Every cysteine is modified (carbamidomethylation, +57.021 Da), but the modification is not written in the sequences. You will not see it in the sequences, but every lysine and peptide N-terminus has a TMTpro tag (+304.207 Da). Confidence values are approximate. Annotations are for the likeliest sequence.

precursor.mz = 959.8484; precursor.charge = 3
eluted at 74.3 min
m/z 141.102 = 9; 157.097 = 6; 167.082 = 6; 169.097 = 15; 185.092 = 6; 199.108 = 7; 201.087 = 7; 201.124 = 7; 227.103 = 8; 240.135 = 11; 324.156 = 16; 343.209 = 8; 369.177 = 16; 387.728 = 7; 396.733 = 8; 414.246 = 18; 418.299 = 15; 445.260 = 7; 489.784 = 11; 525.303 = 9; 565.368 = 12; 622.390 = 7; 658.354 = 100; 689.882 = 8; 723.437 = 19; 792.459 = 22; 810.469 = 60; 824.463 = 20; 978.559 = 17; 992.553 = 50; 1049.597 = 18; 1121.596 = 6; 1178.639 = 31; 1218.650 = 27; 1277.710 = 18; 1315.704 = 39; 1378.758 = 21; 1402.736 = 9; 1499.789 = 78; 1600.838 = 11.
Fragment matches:
658.35 → y13^2+
1499.79 → y15
810.47 → b5
992.55 → y10
1315.70 → y13
1178.64 → b9
1218.65 → y12
792.46 → b5-H2O
1378.76 → b11
824.46 → y8
723.44 → b4
414.25 → y4
1277.71 → b10
1049.60 → b8
978.56 → b7
324.16 → int PPE
369.18 → int PAAE
169.10 → int PA
418.30 → b1
565.37 → b2
1600.84 → y16
240.14 → int PAA
141.10 → int PA-CO
1402.74 → y14
343.21 → y3
227.10 → int PE
201.12 → int VT
622.39 → b3
199.11 → int TP
201.09 → int AE
157.10 → int SP-CO
167.08 → int SP-H2O
185.09 → int SP
1121.60 → y11
Rank 1: LFGTSPAAEVTPSPPEPAPALEAPAR
Assignment confidence: 99%
Theoretical neutral mass: 2876.5245 Da | Cleavages seen: 18 of 25 | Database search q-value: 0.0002 | Source protein: Rab-like protein 6 (Rabl6, Q5U3K5) | Organism: Mus musculus | Order taken from the database: P6-A7, P17-A18, P19-E22, P24-R26

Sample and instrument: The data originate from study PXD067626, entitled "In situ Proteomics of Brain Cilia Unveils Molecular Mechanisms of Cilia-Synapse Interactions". Sampled organism(s): Mus musculus. Experimental condition: extract: streptavidin-enriched biotinylated proteins; fraction: fraction 6. Digestion enzyme: trypsin. Fragmentation = HCD.